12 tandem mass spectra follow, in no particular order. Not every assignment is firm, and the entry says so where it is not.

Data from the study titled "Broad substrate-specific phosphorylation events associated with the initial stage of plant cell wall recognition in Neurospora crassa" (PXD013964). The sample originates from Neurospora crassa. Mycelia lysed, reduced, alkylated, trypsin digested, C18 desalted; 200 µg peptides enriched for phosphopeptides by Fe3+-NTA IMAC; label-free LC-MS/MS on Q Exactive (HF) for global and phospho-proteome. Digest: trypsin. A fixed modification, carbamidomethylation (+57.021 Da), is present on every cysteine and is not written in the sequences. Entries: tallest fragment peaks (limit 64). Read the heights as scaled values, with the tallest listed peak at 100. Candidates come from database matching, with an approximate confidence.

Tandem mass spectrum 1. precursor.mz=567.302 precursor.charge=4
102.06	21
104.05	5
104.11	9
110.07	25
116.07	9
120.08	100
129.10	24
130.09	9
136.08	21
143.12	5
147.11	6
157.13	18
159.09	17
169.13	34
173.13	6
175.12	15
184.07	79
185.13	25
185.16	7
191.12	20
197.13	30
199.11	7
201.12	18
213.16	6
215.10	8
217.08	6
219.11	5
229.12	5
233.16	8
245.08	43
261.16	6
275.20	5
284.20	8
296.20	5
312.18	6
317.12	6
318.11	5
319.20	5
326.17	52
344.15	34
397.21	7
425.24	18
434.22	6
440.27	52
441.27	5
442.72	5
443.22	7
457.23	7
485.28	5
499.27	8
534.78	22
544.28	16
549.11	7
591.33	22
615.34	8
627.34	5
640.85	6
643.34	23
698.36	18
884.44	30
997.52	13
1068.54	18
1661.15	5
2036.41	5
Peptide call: FAPVEVVDEVIALWE[+14.0157]DHRK
Probability correct: 60%
Other possibilities: FAPVEVVDEVIALWED[+14.0157]HRK, 25%
Precursor neutral mass: 2265.179 Da
Assignments for the first candidate: [(120.08, "imm F"), (326.17, "int(PVE)"), (440.27, "y3"), (245.08, "int(DE)"), (344.15, "int(VDE)"), (169.13, "int(PV-CO)"), (884.44, "y6"), (197.13, "int(PV)"), (185.13, "int(IA)"), (110.07, "imm H"), (129.10, "y1-H2O"), (643.34, "b6"), (534.78, "y8++"), (591.33, "y9++"), (102.06, "imm E"), (191.12, "a2"), (201.12, "int(VE-CO)"), (157.13, "int(IA-CO)"), (1068.54, "y8"), (698.36, "y5"), (425.24, "int(PVEV)"), (159.09, "imm W"), (544.28, "b5"), (997.52, "y7"), (130.09, "y1-NH3"), (499.27, "y7++"), (284.20, "int(VIA)"), (215.10, "int(VD)"), (397.21, "int(APVE)"), (457.23, "int(DEVI)"), (185.16, "int(VI-CO)"), (640.85, "y10++"), (147.11, "y1"), (213.16, "int(VI)"), (217.08, "int(DE-CO)"), (219.11, "b2"), (229.12, "int(VE)"), (442.72, "y6++")]

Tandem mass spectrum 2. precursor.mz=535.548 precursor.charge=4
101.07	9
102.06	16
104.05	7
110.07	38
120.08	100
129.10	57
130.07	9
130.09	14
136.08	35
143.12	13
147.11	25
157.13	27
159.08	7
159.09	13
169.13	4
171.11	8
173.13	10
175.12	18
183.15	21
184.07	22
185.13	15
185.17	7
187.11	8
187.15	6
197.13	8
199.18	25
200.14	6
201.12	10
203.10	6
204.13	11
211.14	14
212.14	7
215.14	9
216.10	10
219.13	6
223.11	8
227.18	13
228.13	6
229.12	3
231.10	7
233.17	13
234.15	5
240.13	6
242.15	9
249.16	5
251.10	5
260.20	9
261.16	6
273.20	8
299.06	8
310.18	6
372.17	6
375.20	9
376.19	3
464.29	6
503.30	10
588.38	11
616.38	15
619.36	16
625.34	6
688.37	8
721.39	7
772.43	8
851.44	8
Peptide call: KLNFLISQTELYSHFIGK picked at isotope +1
Probability correct: 90%
Other possibilities: none found
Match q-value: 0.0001 | Precursor neutral mass: 2138.163 Da (M+1 peak)
Assignments: [(120.08, "imm F"), (129.10, "y1-H2O"), (110.07, "imm H"), (136.08, "imm Y"), (147.11, "y1"), (102.06, "imm E"), (616.38, "b5"), (130.09, "y1-NH3"), (204.13, "y2"), (201.12, "y5+++"), (503.30, "b4"), (101.07, "imm Q"), (375.20, "int(LNF)"), (851.44, "y7"), (688.37, "y6"), (187.11, "y2-NH3"), (372.17, "int(SHF)"), (464.29, "y4")]

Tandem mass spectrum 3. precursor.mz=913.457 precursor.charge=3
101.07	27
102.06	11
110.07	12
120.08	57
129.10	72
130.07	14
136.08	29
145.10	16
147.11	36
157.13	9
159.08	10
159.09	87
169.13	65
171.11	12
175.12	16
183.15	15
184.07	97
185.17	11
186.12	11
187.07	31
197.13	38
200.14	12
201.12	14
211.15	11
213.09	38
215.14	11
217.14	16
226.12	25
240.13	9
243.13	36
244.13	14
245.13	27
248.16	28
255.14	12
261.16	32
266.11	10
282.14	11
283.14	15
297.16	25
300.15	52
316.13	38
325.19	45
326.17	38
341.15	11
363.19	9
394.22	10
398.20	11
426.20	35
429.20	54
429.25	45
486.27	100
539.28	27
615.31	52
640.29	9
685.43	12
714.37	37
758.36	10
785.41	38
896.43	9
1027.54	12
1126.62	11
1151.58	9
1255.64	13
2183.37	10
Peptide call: DAIELDTPAQEIWEVLEAVEGPANK picked at isotope +1
Probability correct: 95%
Other possibilities: none found
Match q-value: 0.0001 | Precursor neutral mass: 2737.349 Da (M+1 peak)
Assignments: [(486.27, "y5"), (159.09, "imm W"), (129.10, "y1-H2O"), (429.20, "b4"), (615.31, "y6"), (300.15, "b3"), (429.25, "y4"), (785.41, "y8"), (714.37, "y7"), (147.11, "y1"), (426.20, "int(PAQE)"), (261.16, "y2"), (187.07, "b2"), (539.28, "int(PAQEI)"), (101.07, "imm Q"), (297.16, "int(PAQ)"), (226.12, "int(GPA)"), (283.14, "int(PAN)"), (244.13, "y2-NH3"), (1255.64, "y12"), (1027.54, "y10"), (102.06, "imm E"), (282.14, "b3-H2O"), (1126.62, "y11"), (398.20, "int(TPAQ)"), (758.36, "b7"), (159.08, "a2"), (896.43, "y9-H2O")]

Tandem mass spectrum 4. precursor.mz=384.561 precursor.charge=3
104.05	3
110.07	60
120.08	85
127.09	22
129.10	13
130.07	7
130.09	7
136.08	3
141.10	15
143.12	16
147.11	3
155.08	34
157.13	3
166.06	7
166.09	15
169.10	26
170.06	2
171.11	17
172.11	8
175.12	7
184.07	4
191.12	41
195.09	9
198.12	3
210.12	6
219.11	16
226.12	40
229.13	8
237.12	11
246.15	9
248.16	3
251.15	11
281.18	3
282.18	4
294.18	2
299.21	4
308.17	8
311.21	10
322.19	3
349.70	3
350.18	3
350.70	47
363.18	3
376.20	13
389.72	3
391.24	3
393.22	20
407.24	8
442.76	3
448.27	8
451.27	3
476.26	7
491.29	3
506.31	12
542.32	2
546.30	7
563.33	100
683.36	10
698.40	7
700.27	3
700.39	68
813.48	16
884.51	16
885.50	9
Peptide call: IGPALHGLFGR[+14.0157]
Probability correct: 85%
Other possibilities: none found
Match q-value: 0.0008 | Precursor neutral mass: 1150.661 Da
Assignments: [(563.33, "y5"), (120.08, "imm F"), (700.39, "y6"), (110.07, "imm H"), (350.70, "y6++"), (226.12, "int(GPA)"), (155.08, "int(GP)"), (169.10, "int(PA)"), (127.09, "int(GP-CO)"), (393.22, "y3"), (171.11, "b2"), (143.12, "a2"), (813.48, "y7"), (884.51, "y8"), (141.10, "int(PA-CO)"), (376.20, "y3-NH3"), (506.31, "y4"), (251.15, "int(LH)"), (683.36, "y6-NH3"), (195.09, "int(HG)"), (246.15, "y2"), (172.11, "y1-NH3"), (407.24, "y7++"), (229.13, "y2-NH3"), (308.17, "int(LHG)"), (476.26, "int(PALHG)"), (546.30, "y5-NH3"), (282.18, "int(PAL)"), (322.19, "int(ALH)"), (442.76, "y8++"), (491.29, "y9++")]

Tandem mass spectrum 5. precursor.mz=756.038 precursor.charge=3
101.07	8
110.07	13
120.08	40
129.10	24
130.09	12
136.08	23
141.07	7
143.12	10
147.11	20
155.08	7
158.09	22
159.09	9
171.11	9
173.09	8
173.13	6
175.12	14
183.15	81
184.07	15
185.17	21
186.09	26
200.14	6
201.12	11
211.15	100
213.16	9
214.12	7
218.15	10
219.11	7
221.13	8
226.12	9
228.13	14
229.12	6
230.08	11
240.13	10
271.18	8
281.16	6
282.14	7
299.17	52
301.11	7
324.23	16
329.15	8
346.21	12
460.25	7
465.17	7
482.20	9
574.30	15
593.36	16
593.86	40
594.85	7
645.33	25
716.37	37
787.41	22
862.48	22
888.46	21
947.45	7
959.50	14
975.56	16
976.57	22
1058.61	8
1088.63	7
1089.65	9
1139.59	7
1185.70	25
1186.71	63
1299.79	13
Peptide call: NALMSYVGAVNDAATAAANNGAAK picked at isotope +1
Probability correct: 95%
Other possibilities: none found
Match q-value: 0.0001 | Precursor neutral mass: 2265.092 Da (M+1 peak)
Assignments: [(299.17, "b3"), (716.37, "y8"), (186.09, "b2"), (645.33, "y7"), (129.10, "y1-H2O"), (136.08, "imm Y"), (158.09, "a2"), (787.41, "y9"), (888.46, "y10"), (147.11, "y1"), (574.30, "y6"), (228.13, "int(VGA)"), (959.50, "y11"), (346.21, "y4"), (130.09, "y1-NH3"), (201.12, "y2-NH3"), (218.15, "y2"), (271.18, "a3"), (329.15, "int(VND)"), (460.25, "y5"), (301.11, "int(NDA)"), (282.14, "b3-NH3"), (214.12, "int(AAA)"), (281.16, "b3-H2O"), (200.14, "y2-H2O")]

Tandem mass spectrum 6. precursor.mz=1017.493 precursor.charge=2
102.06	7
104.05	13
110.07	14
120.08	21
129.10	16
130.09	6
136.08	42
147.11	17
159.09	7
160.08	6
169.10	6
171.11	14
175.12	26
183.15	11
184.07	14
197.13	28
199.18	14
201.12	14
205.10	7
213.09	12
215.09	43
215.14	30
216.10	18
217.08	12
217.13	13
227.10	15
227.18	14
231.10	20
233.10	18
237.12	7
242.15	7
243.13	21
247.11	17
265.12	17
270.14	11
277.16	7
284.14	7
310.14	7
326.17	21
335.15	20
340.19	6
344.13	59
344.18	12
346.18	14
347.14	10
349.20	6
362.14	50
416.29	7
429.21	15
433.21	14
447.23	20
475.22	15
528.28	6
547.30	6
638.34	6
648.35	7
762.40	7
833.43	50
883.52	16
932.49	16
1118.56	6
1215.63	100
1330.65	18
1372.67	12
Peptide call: MTEILDDPWVANTVICR picked at isotope +1
Probability correct: 99%
Other possibilities: none found
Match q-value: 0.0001 | Precursor neutral mass: 2032.971 Da (M+1 peak)
Assignments: [(1215.63, "y10"), (344.13, "b3-H2O"), (362.14, "b3"), (833.43, "y7"), (215.09, "b2-H2O"), (215.14, "int(EI-CO)"), (175.12, "y1"), (326.17, "int(TEI-H2O)"), (243.13, "int(EI)"), (335.15, "y2"), (447.23, "a4"), (231.10, "int(TE)"), (1330.65, "y11"), (233.10, "b2"), (216.10, "int(NT)"), (932.49, "y8"), (475.22, "b4"), (199.18, "int(IL-CO)"), (201.12, "int(TV)"), (227.18, "int(IL)"), (171.11, "int(VA)"), (104.05, "imm M"), (344.18, "int(TEI)"), (213.09, "int(DP)"), (762.40, "y6"), (205.10, "a2"), (102.06, "imm E"), (284.14, "int(PW)"), (159.09, "imm W"), (648.35, "y5"), (547.30, "y4"), (1118.56, "y9")]

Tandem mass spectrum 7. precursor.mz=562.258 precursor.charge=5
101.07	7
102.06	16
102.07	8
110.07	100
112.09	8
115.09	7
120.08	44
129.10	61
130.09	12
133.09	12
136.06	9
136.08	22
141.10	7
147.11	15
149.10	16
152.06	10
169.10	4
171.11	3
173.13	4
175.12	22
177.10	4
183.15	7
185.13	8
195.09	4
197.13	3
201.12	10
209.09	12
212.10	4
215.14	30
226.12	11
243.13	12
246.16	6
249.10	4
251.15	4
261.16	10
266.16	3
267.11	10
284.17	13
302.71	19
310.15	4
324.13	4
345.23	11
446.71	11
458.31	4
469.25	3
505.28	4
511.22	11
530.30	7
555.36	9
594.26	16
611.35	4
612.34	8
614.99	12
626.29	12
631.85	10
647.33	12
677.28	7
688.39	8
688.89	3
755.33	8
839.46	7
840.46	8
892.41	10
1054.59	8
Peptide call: REPGADEHEPS[+79.9663]M[+15.9949]VAGHEHTSPLVAR picked at isotope +2
Probability correct: 50%
Other possibilities: REPGADEHEPSM[+15.9949]VAGHEHTS[+79.9663]PLVAR picked at isotope +2, 30%; REPGADEHEPSM[+15.9949]VAGHEHT[+79.9663]SPLVAR picked at isotope +2, 5%
Precursor neutral mass: 2806.254 Da (M+2 peak)
Assignments for the first candidate: [(110.07, "imm H"), (175.12, "y1"), (594.26, "b11-H3PO4++"), (102.06, "imm E"), (626.29, "b6"), (345.23, "y3"), (511.22, "b9++"), (226.12, "int(PGA)"), (446.71, "b8++"), (555.36, "y5"), (112.09, "imm R-NH3"), (755.33, "b7"), (246.16, "y2"), (212.10, "b4-NH3++"), (505.28, "y9++"), (458.31, "y4"), (324.13, "int(GHE)")]

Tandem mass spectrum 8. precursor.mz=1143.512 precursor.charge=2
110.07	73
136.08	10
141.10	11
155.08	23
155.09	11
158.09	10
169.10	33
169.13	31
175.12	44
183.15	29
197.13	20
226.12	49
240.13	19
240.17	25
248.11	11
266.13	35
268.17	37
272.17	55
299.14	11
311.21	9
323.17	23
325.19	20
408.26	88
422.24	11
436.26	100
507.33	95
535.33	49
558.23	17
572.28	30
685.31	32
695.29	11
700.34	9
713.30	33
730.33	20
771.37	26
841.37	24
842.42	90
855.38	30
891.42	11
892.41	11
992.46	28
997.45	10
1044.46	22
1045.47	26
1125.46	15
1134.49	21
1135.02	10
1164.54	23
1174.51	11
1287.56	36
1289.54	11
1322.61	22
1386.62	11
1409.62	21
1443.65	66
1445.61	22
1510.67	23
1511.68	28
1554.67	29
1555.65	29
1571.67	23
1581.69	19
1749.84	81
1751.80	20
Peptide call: ATSGMGAHQGVNESDAAQSFYR picked at isotope +2
Probability correct: 90%
Other possibilities: none found
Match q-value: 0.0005 | Precursor neutral mass: 2285.009 Da (M+2 peak)
Assignments: [(842.42, "y7"), (110.07, "imm H"), (1443.65, "y13"), (175.12, "y1"), (1287.56, "y11"), (266.13, "int(GAH)"), (713.30, "b8"), (685.31, "y12-NH3++"), (572.28, "y4"), (1554.67, "y14-NH3"), (1045.47, "y9 iso1"), (771.37, "y6"), (841.37, "b9"), (155.08, "b2-H2O"), (1044.46, "y9"), (558.23, "b7-H2O"), (299.14, "b4-H2O"), (1386.62, "y12"), (695.29, "b8-H2O"), (997.45, "b11"), (136.08, "imm Y"), (158.09, "y1-NH3"), (700.34, "y5")]

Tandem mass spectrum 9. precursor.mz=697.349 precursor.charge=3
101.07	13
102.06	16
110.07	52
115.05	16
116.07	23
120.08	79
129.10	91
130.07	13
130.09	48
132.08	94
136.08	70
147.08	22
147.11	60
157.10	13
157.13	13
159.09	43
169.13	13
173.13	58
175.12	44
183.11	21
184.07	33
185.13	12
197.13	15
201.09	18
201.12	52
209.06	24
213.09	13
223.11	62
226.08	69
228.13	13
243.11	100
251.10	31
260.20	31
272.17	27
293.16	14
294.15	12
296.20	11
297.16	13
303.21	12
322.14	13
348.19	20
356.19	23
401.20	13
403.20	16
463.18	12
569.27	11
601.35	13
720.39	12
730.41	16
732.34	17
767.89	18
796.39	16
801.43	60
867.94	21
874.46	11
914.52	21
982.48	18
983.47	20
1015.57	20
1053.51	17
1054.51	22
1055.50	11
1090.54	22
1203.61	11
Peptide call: NQISLAEMITDRDEE[+14.0157]ALK
Probability correct: 30%
Other possibilities: NQISLAEMITDRDE[+14.0157]EALK, 25%; NQISLAEMITDR[+14.0157]DEEALK, 20%; NQISLAEMITDRD[+14.0157]EEALK, 10%
Precursor neutral mass: 2089.025 Da
Assignments for the first candidate: [(243.11, "b2"), (129.10, "y1-H2O"), (226.08, "b2-NH3"), (147.11, "y1"), (130.09, "y1-NH3"), (260.20, "y2"), (356.19, "b3"), (1090.54, "y9"), (867.94, "y15++"), (983.47, "b9-NH3"), (767.89, "y13++"), (732.34, "y12++"), (102.06, "imm E"), (293.16, "y5-H2O++"), (401.20, "int(SLAE)"), (101.07, "imm Q"), (1203.61, "y10"), (874.46, "y7")]

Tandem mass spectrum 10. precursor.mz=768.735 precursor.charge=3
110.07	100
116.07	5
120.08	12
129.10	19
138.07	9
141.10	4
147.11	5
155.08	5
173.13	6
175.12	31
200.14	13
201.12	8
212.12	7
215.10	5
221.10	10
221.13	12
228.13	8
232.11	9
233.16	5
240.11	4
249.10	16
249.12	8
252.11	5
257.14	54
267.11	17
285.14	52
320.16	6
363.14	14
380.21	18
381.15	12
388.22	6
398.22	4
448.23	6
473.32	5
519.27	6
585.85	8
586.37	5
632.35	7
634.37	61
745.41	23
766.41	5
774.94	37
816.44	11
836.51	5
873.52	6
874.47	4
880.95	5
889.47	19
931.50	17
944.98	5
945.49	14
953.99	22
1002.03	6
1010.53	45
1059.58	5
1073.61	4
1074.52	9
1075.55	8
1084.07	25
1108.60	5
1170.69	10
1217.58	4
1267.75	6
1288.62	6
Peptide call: HFIEGGDLGNRE[+14.0157]EHINALIR
Probability correct: 15%
Other possibilities: HFIEGGDLGNREE[+14.0157]HINALIR, 15%
Precursor neutral mass: 2303.183 Da
Assignments for the first candidate: [(110.07, "imm H"), (257.14, "a2"), (285.14, "b2"), (1010.53, "y18++"), (774.94, "y13++"), (175.12, "y1"), (1084.07, "y19++"), (953.99, "y17++"), (889.47, "y16++"), (380.21, "b3-H2O"), (267.11, "int(EH)"), (249.10, "int(EH-H2O)"), (945.49, "y17-NH3++"), (200.14, "int(IN-CO)"), (120.08, "imm F"), (228.13, "int(IN)"), (1075.55, "y19-NH3++"), (1002.03, "y18-NH3++"), (586.37, "y5"), (836.51, "y7"), (944.98, "y17-H2O++"), (880.95, "y16-NH3++"), (1108.60, "y9"), (398.22, "b3")]

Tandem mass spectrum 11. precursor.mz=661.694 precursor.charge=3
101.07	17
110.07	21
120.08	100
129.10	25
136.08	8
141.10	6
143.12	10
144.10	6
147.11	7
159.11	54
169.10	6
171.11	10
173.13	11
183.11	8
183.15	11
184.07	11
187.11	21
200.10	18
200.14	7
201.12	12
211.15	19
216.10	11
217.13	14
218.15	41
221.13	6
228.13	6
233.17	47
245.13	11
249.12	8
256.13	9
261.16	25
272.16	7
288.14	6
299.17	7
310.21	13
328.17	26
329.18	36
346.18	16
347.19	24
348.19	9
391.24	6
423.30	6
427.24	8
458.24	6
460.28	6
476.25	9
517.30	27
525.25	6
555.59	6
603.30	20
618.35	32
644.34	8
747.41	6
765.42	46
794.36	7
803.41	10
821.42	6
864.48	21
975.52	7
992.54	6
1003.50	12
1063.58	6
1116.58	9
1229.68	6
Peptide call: no peptide assigned
Precursor neutral mass: 1982.060 Da

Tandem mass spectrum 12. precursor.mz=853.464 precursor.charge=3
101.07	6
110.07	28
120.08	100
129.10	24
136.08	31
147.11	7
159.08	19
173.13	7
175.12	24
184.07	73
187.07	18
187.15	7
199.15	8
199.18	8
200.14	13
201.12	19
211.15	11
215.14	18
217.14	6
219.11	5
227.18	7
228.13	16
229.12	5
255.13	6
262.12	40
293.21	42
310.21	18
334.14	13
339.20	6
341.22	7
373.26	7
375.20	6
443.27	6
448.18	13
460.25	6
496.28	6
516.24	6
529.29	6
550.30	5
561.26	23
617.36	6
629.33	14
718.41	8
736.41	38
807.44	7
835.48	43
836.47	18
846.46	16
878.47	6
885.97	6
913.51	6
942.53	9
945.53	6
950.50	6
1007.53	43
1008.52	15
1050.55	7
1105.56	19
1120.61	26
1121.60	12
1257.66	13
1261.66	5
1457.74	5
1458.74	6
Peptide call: DAFNLILTIVAEHLGDVPHEVVR picked at isotope +1
Probability correct: 99%
Other possibilities: none found
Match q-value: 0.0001 | Precursor neutral mass: 2557.370 Da (M+1 peak)
Assignments: [(120.08, "imm F"), (835.48, "y7"), (1007.53, "y9"), (262.12, "int(FN)"), (736.41, "y6"), (110.07, "imm H"), (1120.61, "y10"), (175.12, "y1"), (561.26, "b5"), (201.12, "int(EV-CO)"), (159.08, "a2"), (215.14, "int(LT)"), (187.07, "b2"), (228.13, "int(NL)"), (629.33, "y11++"), (334.14, "b3"), (1257.66, "y11"), (448.18, "b4"), (200.14, "int(NL-CO)"), (942.53, "y17++"), (718.41, "y6-H2O"), (199.15, "int(VV)"), (199.18, "int(LI-CO)"), (187.15, "int(LT-CO)"), (227.18, "int(LI)"), (341.22, "int(NLI)"), (373.26, "y3"), (1458.74, "y13 iso1"), (375.20, "int(FNL)"), (950.50, "y8"), (885.97, "y16++"), (229.12, "int(EV)"), (1457.74, "y13"), (219.11, "int(AF)")]